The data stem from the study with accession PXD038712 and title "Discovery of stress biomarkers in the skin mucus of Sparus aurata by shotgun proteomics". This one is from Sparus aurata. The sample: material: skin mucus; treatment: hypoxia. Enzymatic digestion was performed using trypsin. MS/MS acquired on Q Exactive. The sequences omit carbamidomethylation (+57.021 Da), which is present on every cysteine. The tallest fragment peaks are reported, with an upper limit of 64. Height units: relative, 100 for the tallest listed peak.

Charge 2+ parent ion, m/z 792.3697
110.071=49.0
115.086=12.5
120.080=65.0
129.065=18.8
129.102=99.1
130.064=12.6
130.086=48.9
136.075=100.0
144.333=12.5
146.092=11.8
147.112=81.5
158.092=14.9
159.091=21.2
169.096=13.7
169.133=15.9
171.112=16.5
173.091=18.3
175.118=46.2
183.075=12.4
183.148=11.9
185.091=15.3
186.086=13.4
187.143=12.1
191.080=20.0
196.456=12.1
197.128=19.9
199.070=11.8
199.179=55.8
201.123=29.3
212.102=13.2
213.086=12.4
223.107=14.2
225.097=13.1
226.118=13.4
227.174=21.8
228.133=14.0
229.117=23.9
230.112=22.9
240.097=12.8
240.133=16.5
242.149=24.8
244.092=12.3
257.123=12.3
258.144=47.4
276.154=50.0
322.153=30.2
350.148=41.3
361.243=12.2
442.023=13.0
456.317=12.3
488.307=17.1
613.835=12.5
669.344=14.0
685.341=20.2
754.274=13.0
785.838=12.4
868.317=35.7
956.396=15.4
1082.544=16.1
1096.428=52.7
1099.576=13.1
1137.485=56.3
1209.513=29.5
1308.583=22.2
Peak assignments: 110.071 -> Imm-H; 120.080 -> Imm-F; 129.102 -> y1-H2O; 130.086 -> y1-NH3; 147.112 -> y1; 258.144 -> y2-H2O; 276.154 -> y2; 488.307 -> y4; 754.274 -> b6; 868.317 -> b7; 1082.544 -> y9; 1096.428 -> b9; 1209.513 -> b10; 1308.583 -> b11
Proposed peptide: (pyro)-QFDQDHNLDLVEK
Est. probability: 0.99
PTMs: cyclisation to pyroglutamate on the N-terminus | Precursor mass error: -0.9 ppm | Explained intensity: 38% | Bond coverage: 7 of 12 | Taxon: Sparus aurata | Observed mass: 1582.725 Da | Residues whose order the peaks leave open: Q1-Q4, D5-H6, L8-D9